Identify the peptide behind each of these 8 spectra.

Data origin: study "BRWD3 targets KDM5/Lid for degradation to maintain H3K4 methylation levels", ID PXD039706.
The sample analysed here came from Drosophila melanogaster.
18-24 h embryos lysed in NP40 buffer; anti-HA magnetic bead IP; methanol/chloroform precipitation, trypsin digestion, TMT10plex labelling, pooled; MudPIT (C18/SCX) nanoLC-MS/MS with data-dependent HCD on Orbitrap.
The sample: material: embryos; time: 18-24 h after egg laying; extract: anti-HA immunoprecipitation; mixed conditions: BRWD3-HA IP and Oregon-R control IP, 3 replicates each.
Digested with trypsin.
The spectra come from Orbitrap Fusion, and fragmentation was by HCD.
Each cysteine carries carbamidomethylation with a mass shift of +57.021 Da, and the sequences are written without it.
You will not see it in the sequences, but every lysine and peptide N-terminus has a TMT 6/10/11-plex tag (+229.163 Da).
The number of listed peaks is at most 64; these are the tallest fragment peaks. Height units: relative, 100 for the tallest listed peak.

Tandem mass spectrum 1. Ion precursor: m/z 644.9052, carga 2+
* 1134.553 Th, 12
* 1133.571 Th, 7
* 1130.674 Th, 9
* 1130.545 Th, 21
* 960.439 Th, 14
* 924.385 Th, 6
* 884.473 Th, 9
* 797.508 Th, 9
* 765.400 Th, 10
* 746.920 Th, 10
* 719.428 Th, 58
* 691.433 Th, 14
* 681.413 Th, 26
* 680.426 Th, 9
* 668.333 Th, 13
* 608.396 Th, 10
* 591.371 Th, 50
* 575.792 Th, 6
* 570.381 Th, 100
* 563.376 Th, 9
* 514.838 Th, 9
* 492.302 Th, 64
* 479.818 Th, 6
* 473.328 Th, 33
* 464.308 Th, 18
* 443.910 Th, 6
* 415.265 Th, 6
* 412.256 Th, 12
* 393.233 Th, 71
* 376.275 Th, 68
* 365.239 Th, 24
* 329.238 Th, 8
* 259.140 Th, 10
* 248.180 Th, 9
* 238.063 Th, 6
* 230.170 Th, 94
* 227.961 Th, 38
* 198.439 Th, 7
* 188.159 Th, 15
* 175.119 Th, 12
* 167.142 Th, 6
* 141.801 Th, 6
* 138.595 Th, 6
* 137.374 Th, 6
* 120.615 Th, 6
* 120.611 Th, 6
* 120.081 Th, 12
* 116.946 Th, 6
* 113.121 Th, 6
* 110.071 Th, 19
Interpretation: YVVQPPK
P(correct): 99%
Chemical formula: C56[13C]8H103N11[15N]2O14 | Matched intensity: 65% | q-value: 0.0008
Annotated peaks:
* 1134.553 Th, 12 (?)
* 1133.571 Th, 7 (?)
* 1130.674 Th, 9 (?)
* 1130.545 Th, 21 (?)
* 960.439 Th, 14 (?)
* 924.385 Th, 6 (?)
* 884.473 Th, 9 (?)
* 797.508 Th, 9 (y5)
* 765.400 Th, 10 (?)
* 746.920 Th, 10 (?)
* 719.428 Th, 58 (b4)
* 691.433 Th, 14 (a4)
* 681.413 Th, 26 (y4-NH3)
* 680.426 Th, 9 (y4-H2O)
* 668.333 Th, 13 (?)
* 608.396 Th, 10 (?)
* 591.371 Th, 50 (b3)
* 575.792 Th, 6 (?)
* 570.381 Th, 100 (y3)
* 563.376 Th, 9 (a3)
* 514.838 Th, 9 (?)
* 492.302 Th, 64 (b2)
* 479.818 Th, 6 (?)
* 473.328 Th, 33 (y2)
* 464.308 Th, 18 (a2)
* 443.910 Th, 6 (?)
* 415.265 Th, 6 (?)
* 412.256 Th, 12 (?)
* 393.233 Th, 71 (b1)
* 376.275 Th, 68 (y1)
* 365.239 Th, 24 (a1)
* 329.238 Th, 8 (?)
* 259.140 Th, 10 (?)
* 248.180 Th, 9 (?)
* 238.063 Th, 6 (?)
* 230.170 Th, 94 (intact tag)
* 227.961 Th, 38 (?)
* 198.439 Th, 7 (?)
* 188.159 Th, 15 (?)
* 175.119 Th, 12 (?)
* 167.142 Th, 6 (?)
* 141.801 Th, 6 (?)
* 138.595 Th, 6 (?)
* 137.374 Th, 6 (?)
* 120.615 Th, 6 (?)
* 120.611 Th, 6 (?)
* 120.081 Th, 12 (?)
* 116.946 Th, 6 (?)
* 113.121 Th, 6 (?)
* 110.071 Th, 19 (?)

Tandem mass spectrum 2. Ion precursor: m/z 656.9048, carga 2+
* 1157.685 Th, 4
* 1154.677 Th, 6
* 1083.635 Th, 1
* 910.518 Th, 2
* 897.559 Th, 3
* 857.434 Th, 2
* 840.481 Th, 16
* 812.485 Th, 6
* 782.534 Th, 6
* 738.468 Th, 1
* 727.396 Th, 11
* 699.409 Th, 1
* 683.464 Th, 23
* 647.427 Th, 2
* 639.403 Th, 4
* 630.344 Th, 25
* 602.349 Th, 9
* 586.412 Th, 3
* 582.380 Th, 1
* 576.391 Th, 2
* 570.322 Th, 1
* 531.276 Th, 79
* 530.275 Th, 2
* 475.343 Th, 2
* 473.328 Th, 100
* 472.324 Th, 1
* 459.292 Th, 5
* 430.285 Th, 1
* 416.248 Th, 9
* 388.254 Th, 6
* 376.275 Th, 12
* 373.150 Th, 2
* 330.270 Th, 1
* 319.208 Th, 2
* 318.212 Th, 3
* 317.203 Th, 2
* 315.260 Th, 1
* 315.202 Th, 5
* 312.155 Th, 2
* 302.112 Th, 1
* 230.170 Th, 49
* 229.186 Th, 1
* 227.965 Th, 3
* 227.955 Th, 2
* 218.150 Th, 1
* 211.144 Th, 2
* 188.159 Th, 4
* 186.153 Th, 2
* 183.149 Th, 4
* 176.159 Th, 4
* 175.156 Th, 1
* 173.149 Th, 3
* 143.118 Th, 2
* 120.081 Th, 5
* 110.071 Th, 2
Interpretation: WDVPIPK
P(correct): 99%
Chemical formula: C58[13C]8H103N11[15N]2O14 | Matched intensity: 81% | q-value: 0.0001
Annotated peaks:
* 1157.685 Th, 4 (?)
* 1154.677 Th, 6 (?)
* 1083.635 Th, 1 (?)
* 910.518 Th, 2 (?)
* 897.559 Th, 3 (y6)
* 857.434 Th, 2 (?)
* 840.481 Th, 16 (b5)
* 812.485 Th, 6 (a5)
* 782.534 Th, 6 (y5)
* 738.468 Th, 1 (?)
* 727.396 Th, 11 (b4)
* 699.409 Th, 1 (?)
* 683.464 Th, 23 (y4)
* 647.427 Th, 2 (?)
* 639.403 Th, 4 (?)
* 630.344 Th, 25 (b3)
* 602.349 Th, 9 (a3)
* 586.412 Th, 3 (y3)
* 582.380 Th, 1 (?)
* 576.391 Th, 2 (?)
* 570.322 Th, 1 (?)
* 531.276 Th, 79 (b2)
* 530.275 Th, 2 (?)
* 475.343 Th, 2 (?)
* 473.328 Th, 100 (y2)
* 472.324 Th, 1 (?)
* 459.292 Th, 5 (?)
* 430.285 Th, 1 (?)
* 416.248 Th, 9 (b1)
* 388.254 Th, 6 (a1)
* 376.275 Th, 12 (y1)
* 373.150 Th, 2 (?)
* 330.270 Th, 1 (?)
* 319.208 Th, 2 (?)
* 318.212 Th, 3 (?)
* 317.203 Th, 2 (?)
* 315.260 Th, 1 (?)
* 315.202 Th, 5 (?)
* 312.155 Th, 2 (int. DVP)
* 302.112 Th, 1 (?)
* 230.170 Th, 49 (intact tag)
* 229.186 Th, 1 (?)
* 227.965 Th, 3 (?)
* 227.955 Th, 2 (?)
* 218.150 Th, 1 (?)
* 211.144 Th, 2 (int. PI)
* 188.159 Th, 4 (?)
* 186.153 Th, 2 (?)
* 183.149 Th, 4 (int. PI-CO)
* 176.159 Th, 4 (?)
* 175.156 Th, 1 (?)
* 173.149 Th, 3 (?)
* 143.118 Th, 2 (?)
* 120.081 Th, 5 (?)
* 110.071 Th, 2 (?)

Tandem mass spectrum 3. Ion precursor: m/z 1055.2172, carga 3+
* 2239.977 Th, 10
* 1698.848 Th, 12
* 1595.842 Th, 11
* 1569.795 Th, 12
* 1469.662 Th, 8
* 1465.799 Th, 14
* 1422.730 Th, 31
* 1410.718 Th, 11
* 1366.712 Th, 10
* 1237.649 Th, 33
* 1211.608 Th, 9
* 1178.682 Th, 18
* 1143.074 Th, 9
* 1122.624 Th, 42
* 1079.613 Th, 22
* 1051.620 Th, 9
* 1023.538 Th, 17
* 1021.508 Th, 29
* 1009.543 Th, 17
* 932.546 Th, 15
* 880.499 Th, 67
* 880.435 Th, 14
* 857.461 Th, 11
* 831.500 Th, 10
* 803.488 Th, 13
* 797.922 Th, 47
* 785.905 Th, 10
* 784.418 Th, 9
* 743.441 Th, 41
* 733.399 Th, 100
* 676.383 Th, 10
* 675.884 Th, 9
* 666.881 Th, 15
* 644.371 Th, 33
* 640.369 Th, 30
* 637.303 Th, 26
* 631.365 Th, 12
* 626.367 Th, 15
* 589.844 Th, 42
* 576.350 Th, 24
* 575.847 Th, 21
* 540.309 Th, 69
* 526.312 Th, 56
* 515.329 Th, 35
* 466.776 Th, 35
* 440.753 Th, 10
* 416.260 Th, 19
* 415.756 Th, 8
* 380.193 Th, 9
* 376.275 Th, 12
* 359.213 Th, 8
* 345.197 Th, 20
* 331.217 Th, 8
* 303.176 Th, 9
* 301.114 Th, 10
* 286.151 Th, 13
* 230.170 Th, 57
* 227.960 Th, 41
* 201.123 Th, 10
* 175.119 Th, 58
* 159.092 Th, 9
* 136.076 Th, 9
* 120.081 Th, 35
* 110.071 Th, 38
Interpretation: DKETFVTADEFGQDLEHVEVLQR
P(correct): 99%
Chemical formula: C134[13C]8H221N33[15N]2O46 | Matched intensity: 75% | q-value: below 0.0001
Annotated peaks:
* 2239.977 Th, 10 (?)
* 1698.848 Th, 12 (y14)
* 1595.842 Th, 11 (?)
* 1569.795 Th, 12 (y13)
* 1469.662 Th, 8 (?)
* 1465.799 Th, 14 (b9)
* 1422.730 Th, 31 (y12)
* 1410.718 Th, 11 (?)
* 1366.712 Th, 10 (?)
* 1237.649 Th, 33 (y10)
* 1211.608 Th, 9 (?)
* 1178.682 Th, 18 (b6)
* 1143.074 Th, 9 (?)
* 1122.624 Th, 42 (y9)
* 1079.613 Th, 22 (b5)
* 1051.620 Th, 9 (a5)
* 1023.538 Th, 17 (?)
* 1021.508 Th, 29 (b14++)
* 1009.543 Th, 17 (y8)
* 932.546 Th, 15 (b4)
* 880.499 Th, 67 (y7)
* 880.435 Th, 14 (?)
* 857.461 Th, 11 (?)
* 831.500 Th, 10 (b3)
* 803.488 Th, 13 (?)
* 797.922 Th, 47 (b10++)
* 785.905 Th, 10 (?)
* 784.418 Th, 9 (?)
* 743.441 Th, 41 (y6)
* 733.399 Th, 100 (b9++)
* 676.383 Th, 10 (b8++ isotope)
* 675.884 Th, 9 (b8++)
* 666.881 Th, 15 (b8-H2O++)
* 644.371 Th, 33 (y5)
* 640.369 Th, 30 (b7++)
* 637.303 Th, 26 (?)
* 631.365 Th, 12 (b7-H2O++)
* 626.367 Th, 15 (y5-H2O)
* 589.844 Th, 42 (b6++)
* 576.350 Th, 24 (?)
* 575.847 Th, 21 (?)
* 540.309 Th, 69 (b5++)
* 526.312 Th, 56 (?)
* 515.329 Th, 35 (y4)
* 466.776 Th, 35 (b4++)
* 440.753 Th, 10 (y7++)
* 416.260 Th, 19 (y3)
* 415.756 Th, 8 (?)
* 380.193 Th, 9 (int. LEH)
* 376.275 Th, 12 (?)
* 359.213 Th, 8 (?)
* 345.197 Th, 20 (b1)
* 331.217 Th, 8 (?)
* 303.176 Th, 9 (y2)
* 301.114 Th, 10 (int. GQD)
* 286.151 Th, 13 (y2-NH3)
* 230.170 Th, 57 (intact tag)
* 227.960 Th, 41 (?)
* 201.123 Th, 10 (int. VT)
* 175.119 Th, 58 (y1)
* 159.092 Th, 9 (?)
* 136.076 Th, 9 (?)
* 120.081 Th, 35 (imm F)
* 110.071 Th, 38 (imm H)

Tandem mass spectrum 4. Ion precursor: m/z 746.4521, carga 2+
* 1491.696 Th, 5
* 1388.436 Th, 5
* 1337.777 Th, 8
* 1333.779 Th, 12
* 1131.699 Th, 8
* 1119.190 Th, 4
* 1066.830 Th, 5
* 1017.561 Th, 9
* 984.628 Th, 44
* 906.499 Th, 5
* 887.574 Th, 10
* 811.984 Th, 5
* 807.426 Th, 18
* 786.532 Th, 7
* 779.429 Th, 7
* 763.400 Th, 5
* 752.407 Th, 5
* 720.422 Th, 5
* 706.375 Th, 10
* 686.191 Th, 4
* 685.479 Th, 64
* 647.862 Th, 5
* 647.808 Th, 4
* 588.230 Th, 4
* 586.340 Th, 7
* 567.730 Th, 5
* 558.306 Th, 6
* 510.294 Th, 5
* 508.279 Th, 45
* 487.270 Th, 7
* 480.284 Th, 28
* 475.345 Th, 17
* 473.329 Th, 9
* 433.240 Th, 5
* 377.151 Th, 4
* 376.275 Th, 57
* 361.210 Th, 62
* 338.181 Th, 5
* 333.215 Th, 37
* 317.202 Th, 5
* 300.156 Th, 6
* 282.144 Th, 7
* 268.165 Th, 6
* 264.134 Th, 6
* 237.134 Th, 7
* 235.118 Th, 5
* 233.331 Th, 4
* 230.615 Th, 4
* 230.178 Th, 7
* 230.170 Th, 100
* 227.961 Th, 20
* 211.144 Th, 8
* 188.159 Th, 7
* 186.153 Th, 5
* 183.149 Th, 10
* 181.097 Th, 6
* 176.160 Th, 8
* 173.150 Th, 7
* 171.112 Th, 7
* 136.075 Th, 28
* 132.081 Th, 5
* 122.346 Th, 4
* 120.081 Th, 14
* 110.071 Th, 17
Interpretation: MFPTTPLVK
P(correct): 99%
Chemical formula: C65[13C]8H120N12[15N]2O16S | Matched intensity: 66% | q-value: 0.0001
Annotated peaks:
* 1491.696 Th, 5 (?)
* 1388.436 Th, 5 (?)
* 1337.777 Th, 8 (?)
* 1333.779 Th, 12 (?)
* 1131.699 Th, 8 (y8)
* 1119.190 Th, 4 (?)
* 1066.830 Th, 5 (?)
* 1017.561 Th, 9 (b7)
* 984.628 Th, 44 (y7)
* 906.499 Th, 5 (?)
* 887.574 Th, 10 (y6)
* 811.984 Th, 5 (?)
* 807.426 Th, 18 (b5)
* 786.532 Th, 7 (y5)
* 779.429 Th, 7 (a5)
* 763.400 Th, 5 (?)
* 752.407 Th, 5 (?)
* 720.422 Th, 5 (?)
* 706.375 Th, 10 (b4)
* 686.191 Th, 4 (?)
* 685.479 Th, 64 (y4)
* 647.862 Th, 5 (?)
* 647.808 Th, 4 (?)
* 588.230 Th, 4 (?)
* 586.340 Th, 7 (?)
* 567.730 Th, 5 (?)
* 558.306 Th, 6 (?)
* 510.294 Th, 5 (int. PTTPL)
* 508.279 Th, 45 (b2)
* 487.270 Th, 7 (?)
* 480.284 Th, 28 (a2)
* 475.345 Th, 17 (y2)
* 473.329 Th, 9 (?)
* 433.240 Th, 5 (?)
* 377.151 Th, 4 (?)
* 376.275 Th, 57 (y1)
* 361.210 Th, 62 (b1)
* 338.181 Th, 5 (?)
* 333.215 Th, 37 (a1)
* 317.202 Th, 5 (?)
* 300.156 Th, 6 (int. PTT)
* 282.144 Th, 7 (int. PTT-H2O)
* 268.165 Th, 6 (?)
* 264.134 Th, 6 (?)
* 237.134 Th, 7 (?)
* 235.118 Th, 5 (?)
* 233.331 Th, 4 (?)
* 230.615 Th, 4 (?)
* 230.178 Th, 7 (?)
* 230.170 Th, 100 (intact tag)
* 227.961 Th, 20 (?)
* 211.144 Th, 8 (int. PL)
* 188.159 Th, 7 (?)
* 186.153 Th, 5 (?)
* 183.149 Th, 10 (int. PL-CO)
* 181.097 Th, 6 (?)
* 176.160 Th, 8 (?)
* 173.150 Th, 7 (?)
* 171.112 Th, 7 (?)
* 136.075 Th, 28 (?)
* 132.081 Th, 5 (?)
* 122.346 Th, 4 (?)
* 120.081 Th, 14 (imm F)
* 110.071 Th, 17 (?)

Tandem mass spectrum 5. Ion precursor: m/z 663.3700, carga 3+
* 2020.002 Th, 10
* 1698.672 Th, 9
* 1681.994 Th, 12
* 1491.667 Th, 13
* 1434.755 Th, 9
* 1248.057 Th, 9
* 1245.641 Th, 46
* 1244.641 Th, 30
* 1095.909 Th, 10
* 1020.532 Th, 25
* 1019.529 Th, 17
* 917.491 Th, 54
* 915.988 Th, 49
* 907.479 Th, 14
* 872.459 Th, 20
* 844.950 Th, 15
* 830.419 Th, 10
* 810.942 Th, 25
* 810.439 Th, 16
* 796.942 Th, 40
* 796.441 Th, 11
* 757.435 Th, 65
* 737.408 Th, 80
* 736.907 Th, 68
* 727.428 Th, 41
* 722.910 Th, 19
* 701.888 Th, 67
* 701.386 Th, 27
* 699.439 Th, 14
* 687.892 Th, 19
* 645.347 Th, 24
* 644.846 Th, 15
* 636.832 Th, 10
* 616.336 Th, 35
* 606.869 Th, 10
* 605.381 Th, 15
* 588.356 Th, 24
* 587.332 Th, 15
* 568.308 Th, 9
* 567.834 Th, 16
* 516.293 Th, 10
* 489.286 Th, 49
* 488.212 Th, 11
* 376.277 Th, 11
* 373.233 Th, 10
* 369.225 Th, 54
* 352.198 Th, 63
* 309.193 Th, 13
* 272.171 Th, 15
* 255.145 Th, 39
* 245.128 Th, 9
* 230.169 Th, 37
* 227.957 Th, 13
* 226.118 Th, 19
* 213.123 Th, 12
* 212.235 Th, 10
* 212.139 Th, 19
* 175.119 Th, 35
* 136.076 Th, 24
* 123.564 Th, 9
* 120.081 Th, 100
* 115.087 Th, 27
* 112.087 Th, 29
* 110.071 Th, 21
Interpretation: ATSVRPQFDGLAFPPR
P(correct): 99%
Chemical formula: C88[13C]4H143N24[15N]O24 | Matched intensity: 57% | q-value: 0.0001
Annotated peaks:
* 2020.002 Th, 10 (?)
* 1698.672 Th, 9 (?)
* 1681.994 Th, 12 (?)
* 1491.667 Th, 13 (?)
* 1434.755 Th, 9 (?)
* 1248.057 Th, 9 (?)
* 1245.641 Th, 46 (?)
* 1244.641 Th, 30 (y11)
* 1095.909 Th, 10 (?)
* 1020.532 Th, 25 (?)
* 1019.529 Th, 17 (y9)
* 917.491 Th, 54 (?)
* 915.988 Th, 49 (?)
* 907.479 Th, 14 (?)
* 872.459 Th, 20 (y8)
* 844.950 Th, 15 (?)
* 830.419 Th, 10 (?)
* 810.942 Th, 25 (b13++ isotope)
* 810.439 Th, 16 (b13++)
* 796.942 Th, 40 (?)
* 796.441 Th, 11 (?)
* 757.435 Th, 65 (y7)
* 737.408 Th, 80 (b12++ isotope)
* 736.907 Th, 68 (b12++)
* 727.428 Th, 41 (b5-NH3)
* 722.910 Th, 19 (?)
* 701.888 Th, 67 (?)
* 701.386 Th, 27 (b11++)
* 699.439 Th, 14 (?)
* 687.892 Th, 19 (?)
* 645.347 Th, 24 (?)
* 644.846 Th, 15 (b10++)
* 636.832 Th, 10 (?)
* 616.336 Th, 35 (b9++)
* 606.869 Th, 10 (?)
* 605.381 Th, 15 (?)
* 588.356 Th, 24 (b4)
* 587.332 Th, 15 (y5)
* 568.308 Th, 9 (?)
* 567.834 Th, 16 (?)
* 516.293 Th, 10 (y4)
* 489.286 Th, 49 (b3)
* 488.212 Th, 11 (int. PQFD)
* 376.277 Th, 11 (?)
* 373.233 Th, 10 (?)
* 369.225 Th, 54 (y3)
* 352.198 Th, 63 (y3-NH3)
* 309.193 Th, 13 (?)
* 272.171 Th, 15 (y2)
* 255.145 Th, 39 (y2-NH3)
* 245.128 Th, 9 (int. FP)
* 230.169 Th, 37 (intact tag)
* 227.957 Th, 13 (?)
* 226.118 Th, 19 (int. PQ)
* 213.123 Th, 12 (?)
* 212.235 Th, 10 (?)
* 212.139 Th, 19 (?)
* 175.119 Th, 35 (y1)
* 136.076 Th, 24 (?)
* 123.564 Th, 9 (?)
* 120.081 Th, 100 (imm F)
* 115.087 Th, 27 (?)
* 112.087 Th, 29 (imm R-NH3)
* 110.071 Th, 21 (?)

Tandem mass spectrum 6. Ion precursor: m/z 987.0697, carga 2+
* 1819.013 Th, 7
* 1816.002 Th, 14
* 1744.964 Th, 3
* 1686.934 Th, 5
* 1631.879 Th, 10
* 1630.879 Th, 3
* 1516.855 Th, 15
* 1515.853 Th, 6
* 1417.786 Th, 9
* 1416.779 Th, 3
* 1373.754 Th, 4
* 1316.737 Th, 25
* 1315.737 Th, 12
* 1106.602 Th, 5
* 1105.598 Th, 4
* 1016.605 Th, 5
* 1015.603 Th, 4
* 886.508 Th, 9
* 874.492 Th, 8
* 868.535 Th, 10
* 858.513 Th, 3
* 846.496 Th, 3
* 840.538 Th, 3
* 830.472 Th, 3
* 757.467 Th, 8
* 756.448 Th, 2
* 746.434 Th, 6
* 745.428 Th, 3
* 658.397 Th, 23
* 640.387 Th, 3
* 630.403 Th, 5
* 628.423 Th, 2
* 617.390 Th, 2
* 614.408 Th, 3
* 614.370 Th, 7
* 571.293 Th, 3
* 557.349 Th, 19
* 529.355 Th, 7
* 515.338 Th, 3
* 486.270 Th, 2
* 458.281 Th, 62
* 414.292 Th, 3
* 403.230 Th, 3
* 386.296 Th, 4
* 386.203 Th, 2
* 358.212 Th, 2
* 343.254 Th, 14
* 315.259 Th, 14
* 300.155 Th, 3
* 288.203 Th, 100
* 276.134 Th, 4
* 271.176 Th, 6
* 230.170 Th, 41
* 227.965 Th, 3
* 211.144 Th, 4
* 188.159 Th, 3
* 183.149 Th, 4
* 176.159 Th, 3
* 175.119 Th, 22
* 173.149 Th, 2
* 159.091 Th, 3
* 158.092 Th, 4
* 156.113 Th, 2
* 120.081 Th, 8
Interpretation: IDVTPIFQGSVLADIR
P(correct): 99%
Chemical formula: C87[13C]4H150N21[15N]O26 | Matched intensity: 70% | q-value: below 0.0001
Annotated peaks:
* 1819.013 Th, 7 (?)
* 1816.002 Th, 14 (?)
* 1744.964 Th, 3 (?)
* 1686.934 Th, 5 (?)
* 1631.879 Th, 10 (?)
* 1630.879 Th, 3 (y15)
* 1516.855 Th, 15 (?)
* 1515.853 Th, 6 (y14)
* 1417.786 Th, 9 (?)
* 1416.779 Th, 3 (y13)
* 1373.754 Th, 4 (?)
* 1316.737 Th, 25 (?)
* 1315.737 Th, 12 (y12)
* 1106.602 Th, 5 (y10 isotope)
* 1105.598 Th, 4 (y10)
* 1016.605 Th, 5 (b7 isotope)
* 1015.603 Th, 4 (b7)
* 886.508 Th, 9 (?)
* 874.492 Th, 8 (?)
* 868.535 Th, 10 (b6)
* 858.513 Th, 3 (?)
* 846.496 Th, 3 (?)
* 840.538 Th, 3 (a6)
* 830.472 Th, 3 (y8)
* 757.467 Th, 8 (?)
* 756.448 Th, 2 (?)
* 746.434 Th, 6 (?)
* 745.428 Th, 3 (?)
* 658.397 Th, 23 (b4)
* 640.387 Th, 3 (b4-H2O)
* 630.403 Th, 5 (a4)
* 628.423 Th, 2 (?)
* 617.390 Th, 2 (?)
* 614.408 Th, 3 (?)
* 614.370 Th, 7 (?)
* 571.293 Th, 3 (?)
* 557.349 Th, 19 (b3)
* 529.355 Th, 7 (a3)
* 515.338 Th, 3 (?)
* 486.270 Th, 2 (int. PIFQ)
* 458.281 Th, 62 (b2)
* 414.292 Th, 3 (?)
* 403.230 Th, 3 (y3)
* 386.296 Th, 4 (?)
* 386.203 Th, 2 (y3-NH3)
* 358.212 Th, 2 (int. PIF)
* 343.254 Th, 14 (b1)
* 315.259 Th, 14 (a1)
* 300.155 Th, 3 (int. LAD)
* 288.203 Th, 100 (y2)
* 276.134 Th, 4 (int. FQ)
* 271.176 Th, 6 (y2-NH3)
* 230.170 Th, 41 (intact tag)
* 227.965 Th, 3 (?)
* 211.144 Th, 4 (int. PI)
* 188.159 Th, 3 (?)
* 183.149 Th, 4 (int. PI-CO)
* 176.159 Th, 3 (?)
* 175.119 Th, 22 (y1)
* 173.149 Th, 2 (?)
* 159.091 Th, 3 (?)
* 158.092 Th, 4 (y1-NH3)
* 156.113 Th, 2 (?)
* 120.081 Th, 8 (imm F)

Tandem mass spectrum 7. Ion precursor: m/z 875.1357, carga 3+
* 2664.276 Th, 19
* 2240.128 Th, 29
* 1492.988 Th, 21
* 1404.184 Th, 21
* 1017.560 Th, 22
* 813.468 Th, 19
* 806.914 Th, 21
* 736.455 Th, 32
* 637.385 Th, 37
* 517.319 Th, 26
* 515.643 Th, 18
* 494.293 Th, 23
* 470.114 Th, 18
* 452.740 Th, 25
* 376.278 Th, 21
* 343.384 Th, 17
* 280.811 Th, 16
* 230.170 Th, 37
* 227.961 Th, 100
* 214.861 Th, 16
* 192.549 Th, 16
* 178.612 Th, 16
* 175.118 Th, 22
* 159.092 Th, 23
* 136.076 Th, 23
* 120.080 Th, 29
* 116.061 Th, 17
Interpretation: SSILNCLLNENWDVVFNK
P(correct): 90%
Chemical formula: C112[13C]8H189N27[15N]2O34S | Matched intensity: 33% | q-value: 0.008
Annotated peaks:
* 2664.276 Th, 19 (?)
* 2240.128 Th, 29 (?)
* 1492.988 Th, 21 (?)
* 1404.184 Th, 21 (?)
* 1017.560 Th, 22 (b7)
* 813.468 Th, 19 (?)
* 806.914 Th, 21 (?)
* 736.455 Th, 32 (y4)
* 637.385 Th, 37 (y3)
* 517.319 Th, 26 (b3)
* 515.643 Th, 18 (?)
* 494.293 Th, 23 (?)
* 470.114 Th, 18 (?)
* 452.740 Th, 25 (?)
* 376.278 Th, 21 (y1)
* 343.384 Th, 17 (?)
* 280.811 Th, 16 (?)
* 230.170 Th, 37 (intact tag)
* 227.961 Th, 100 (?)
* 214.861 Th, 16 (?)
* 192.549 Th, 16 (?)
* 178.612 Th, 16 (?)
* 175.118 Th, 22 (?)
* 159.092 Th, 23 (imm W)
* 136.076 Th, 23 (?)
* 120.080 Th, 29 (imm F)
* 116.061 Th, 17 (?)

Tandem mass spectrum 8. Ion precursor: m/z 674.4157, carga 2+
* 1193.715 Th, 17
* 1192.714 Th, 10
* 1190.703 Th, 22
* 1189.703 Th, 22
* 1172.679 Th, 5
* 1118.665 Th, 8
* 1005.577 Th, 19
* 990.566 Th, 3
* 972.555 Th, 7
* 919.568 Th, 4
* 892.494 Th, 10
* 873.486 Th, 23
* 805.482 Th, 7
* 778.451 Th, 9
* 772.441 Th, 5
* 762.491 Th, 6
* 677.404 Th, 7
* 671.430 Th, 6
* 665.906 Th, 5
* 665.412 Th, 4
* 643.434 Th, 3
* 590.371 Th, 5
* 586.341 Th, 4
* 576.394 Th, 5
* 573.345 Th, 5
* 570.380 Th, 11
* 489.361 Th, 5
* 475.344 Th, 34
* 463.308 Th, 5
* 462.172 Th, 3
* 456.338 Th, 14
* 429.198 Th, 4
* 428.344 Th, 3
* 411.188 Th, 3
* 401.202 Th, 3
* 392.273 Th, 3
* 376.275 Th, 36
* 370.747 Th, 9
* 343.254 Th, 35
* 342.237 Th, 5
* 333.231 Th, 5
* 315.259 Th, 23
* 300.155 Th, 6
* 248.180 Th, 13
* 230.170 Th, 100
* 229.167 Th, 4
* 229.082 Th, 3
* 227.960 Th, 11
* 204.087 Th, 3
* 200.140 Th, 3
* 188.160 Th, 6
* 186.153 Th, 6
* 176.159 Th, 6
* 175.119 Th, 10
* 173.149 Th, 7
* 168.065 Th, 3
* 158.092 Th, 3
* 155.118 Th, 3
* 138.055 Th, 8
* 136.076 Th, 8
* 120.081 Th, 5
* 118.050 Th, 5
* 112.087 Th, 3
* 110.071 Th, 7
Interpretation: LLNTSDVK
P(correct): 99%
Chemical formula: C54[13C]8H108N12[15N]2O18 | Matched intensity: 56% | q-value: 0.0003
Annotated peaks:
* 1193.715 Th, 17 (?)
* 1192.714 Th, 10 (?)
* 1190.703 Th, 22 (?)
* 1189.703 Th, 22 (?)
* 1172.679 Th, 5 (?)
* 1118.665 Th, 8 (?)
* 1005.577 Th, 19 (y7)
* 990.566 Th, 3 (?)
* 972.555 Th, 7 (b7)
* 919.568 Th, 4 (?)
* 892.494 Th, 10 (y6)
* 873.486 Th, 23 (b6)
* 805.482 Th, 7 (?)
* 778.451 Th, 9 (y5)
* 772.441 Th, 5 (?)
* 762.491 Th, 6 (?)
* 677.404 Th, 7 (y4)
* 671.430 Th, 6 (b4)
* 665.906 Th, 5 (parent-NH3++)
* 665.412 Th, 4 (parent-H2O++)
* 643.434 Th, 3 (a4)
* 590.371 Th, 5 (y3)
* 586.341 Th, 4 (?)
* 576.394 Th, 5 (?)
* 573.345 Th, 5 (y3-NH3)
* 570.380 Th, 11 (b3)
* 489.361 Th, 5 (?)
* 475.344 Th, 34 (y2)
* 463.308 Th, 5 (?)
* 462.172 Th, 3 (?)
* 456.338 Th, 14 (b2)
* 429.198 Th, 4 (?)
* 428.344 Th, 3 (a2)
* 411.188 Th, 3 (?)
* 401.202 Th, 3 (?)
* 392.273 Th, 3 (?)
* 376.275 Th, 36 (y1)
* 370.747 Th, 9 (?)
* 343.254 Th, 35 (b1)
* 342.237 Th, 5 (?)
* 333.231 Th, 5 (?)
* 315.259 Th, 23 (a1)
* 300.155 Th, 6 (?)
* 248.180 Th, 13 (?)
* 230.170 Th, 100 (intact tag)
* 229.167 Th, 4 (?)
* 229.082 Th, 3 (?)
* 227.960 Th, 11 (?)
* 204.087 Th, 3 (?)
* 200.140 Th, 3 (?)
* 188.160 Th, 6 (?)
* 186.153 Th, 6 (?)
* 176.159 Th, 6 (?)
* 175.119 Th, 10 (?)
* 173.149 Th, 7 (?)
* 168.065 Th, 3 (?)
* 158.092 Th, 3 (?)
* 155.118 Th, 3 (?)
* 138.055 Th, 8 (?)
* 136.076 Th, 8 (?)
* 120.081 Th, 5 (?)
* 118.050 Th, 5 (?)
* 112.087 Th, 3 (?)
* 110.071 Th, 7 (?)